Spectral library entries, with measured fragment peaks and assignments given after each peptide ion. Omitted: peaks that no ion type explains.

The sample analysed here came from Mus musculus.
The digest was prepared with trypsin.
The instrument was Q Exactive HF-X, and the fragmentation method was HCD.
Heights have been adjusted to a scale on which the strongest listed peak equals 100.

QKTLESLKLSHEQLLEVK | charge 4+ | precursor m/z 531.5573
(147.1129 m/z, 79) [y1]
(239.1506 m/z, 25) [b2-18]
(246.1814 m/z, 100) [y2]
(357.2133 m/z, 16) [y3-18]
(375.2264 m/z, 13) [y3]
(488.3130 m/z, 22) [y4]
(527.3048 m/z, 56) [p-17^4]
(527.5531 m/z, 46) [p-17^4 iso1]
(601.3962 m/z, 22) [y5]
(662.3907 m/z, 24) [y11^2]
(729.4615 m/z, 16) [y6]
(753.4113 m/z, 22) [b13-17^2]
(809.9506 m/z, 20) [b14-17^2]
(858.4952 m/z, 19) [y7]
(911.5068 m/z, 12) [b8-17]
(931.0092 m/z, 9) [b16-17^2]
(1082.5696 m/z, 8) [y9]
Chance of being right: 0.99